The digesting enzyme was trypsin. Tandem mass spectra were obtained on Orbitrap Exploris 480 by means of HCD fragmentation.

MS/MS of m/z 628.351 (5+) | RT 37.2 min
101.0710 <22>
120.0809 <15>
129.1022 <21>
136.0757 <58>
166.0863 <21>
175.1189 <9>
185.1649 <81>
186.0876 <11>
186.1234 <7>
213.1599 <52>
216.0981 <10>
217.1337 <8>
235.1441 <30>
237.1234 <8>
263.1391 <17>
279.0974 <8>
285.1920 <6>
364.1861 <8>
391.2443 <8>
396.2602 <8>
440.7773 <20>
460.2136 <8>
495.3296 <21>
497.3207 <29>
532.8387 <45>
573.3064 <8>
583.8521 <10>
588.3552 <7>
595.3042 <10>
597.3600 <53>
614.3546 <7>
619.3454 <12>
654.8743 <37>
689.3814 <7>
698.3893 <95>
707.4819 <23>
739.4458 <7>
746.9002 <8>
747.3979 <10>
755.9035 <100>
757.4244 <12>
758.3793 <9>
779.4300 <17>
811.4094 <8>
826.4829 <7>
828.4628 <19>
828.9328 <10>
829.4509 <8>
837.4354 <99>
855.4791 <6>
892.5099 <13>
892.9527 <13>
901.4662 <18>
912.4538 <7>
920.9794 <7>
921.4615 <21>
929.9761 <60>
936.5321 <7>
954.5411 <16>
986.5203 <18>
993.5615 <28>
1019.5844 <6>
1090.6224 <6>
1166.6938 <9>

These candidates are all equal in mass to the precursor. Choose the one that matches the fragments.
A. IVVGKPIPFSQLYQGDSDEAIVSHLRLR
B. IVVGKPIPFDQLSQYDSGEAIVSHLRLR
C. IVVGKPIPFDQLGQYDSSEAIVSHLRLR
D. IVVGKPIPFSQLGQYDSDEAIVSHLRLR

The answer is D. b and y ions with a match: 15 for A, 8 for B, 9 for C and 17 for D.

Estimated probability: 0.99
Peak annotations: 101.0710: imm(Q), 120.0809: imm(F), 136.0757: imm(Y), 175.1189: y1, 185.1649: a2, 186.0876: GQ internal, 186.1234: GK internal, 213.1599: b2, 216.0981: SQ internal, 279.0974: YD internal, 285.1920: VGK internal, 391.2443: y6 2+, 396.2602: GKPI internal, 440.7773: y7 2+, 497.3207: y8 2+, 532.8387: y9 2+, 573.3064: PFSQL internal, 583.8521: b11 2+, 588.3552: y10-H2O 2+, 597.3600: y10 2+, 654.8743: y11 2+, 689.3814: y12-H2O 2+, 698.3893: y12 2+, 707.4819: b7, 746.9002: y13-H2O 2+, 747.3979: y13-H2O 2+ 13C, 755.9035: y13 2+, 837.4354: y14 2+, 892.9527: y15-NH3 2+, 901.4662: y15 2+, 921.4615: y16-NH3 2+, 929.9761: y16 2+, 986.5203: y17 2+, 1166.6938: b11
Probable second peptide in the scan: VYTITKIEAAF, charge 2, m/z 628.35; its peaks: 166.0863: y1, 237.1234: y2, 263.1391: b2, 364.1861: b3, 779.4300: y7, 892.5099: y8, 993.5615: y9, 1019.5844: b9, 1090.6224: b10